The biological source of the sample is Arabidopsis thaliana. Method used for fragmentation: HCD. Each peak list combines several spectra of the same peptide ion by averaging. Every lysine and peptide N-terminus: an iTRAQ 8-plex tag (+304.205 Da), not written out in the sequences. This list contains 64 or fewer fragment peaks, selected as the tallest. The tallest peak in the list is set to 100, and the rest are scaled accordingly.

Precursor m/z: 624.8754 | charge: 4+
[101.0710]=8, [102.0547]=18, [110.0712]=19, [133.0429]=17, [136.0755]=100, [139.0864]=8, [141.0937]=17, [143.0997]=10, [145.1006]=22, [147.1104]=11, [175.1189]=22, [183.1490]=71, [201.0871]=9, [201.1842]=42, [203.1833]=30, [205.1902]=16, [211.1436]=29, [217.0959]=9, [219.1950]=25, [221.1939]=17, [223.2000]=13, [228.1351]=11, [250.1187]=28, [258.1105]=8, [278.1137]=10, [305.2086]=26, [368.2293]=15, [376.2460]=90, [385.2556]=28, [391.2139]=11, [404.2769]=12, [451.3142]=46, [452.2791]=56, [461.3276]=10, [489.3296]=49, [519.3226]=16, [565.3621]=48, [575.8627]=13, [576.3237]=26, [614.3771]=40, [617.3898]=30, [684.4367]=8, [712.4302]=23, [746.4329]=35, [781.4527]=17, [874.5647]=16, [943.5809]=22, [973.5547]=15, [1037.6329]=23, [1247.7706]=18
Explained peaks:
175.12 → y1
385.26 → y3
874.56 → y5
1037.63 → y6
519.32 → y6^2+
575.86 → y7^2+
1247.77 → y8
376.25 → b1
489.33 → b2
617.39 → b3
746.43 → b4
973.55 → b6
368.23 → y3-17
461.33 → a2
101.07 → imm. Q
102.05 → imm. E
136.08 → imm. Y
305.21 → cleaved tag
Rank 1: AIQELNYIPLYGKPIR
Confidence: 99%
PTMs: only the fixed ones
Chemical formula: C103[13C]14H190N28[15N]2O29
Backbone bonds with an ion: 11 of 15
Protein's organism: Arabidopsis thaliana
Order not fixed by the main ion series: L5-N6, Y7-I8, G12-K13, P14-I15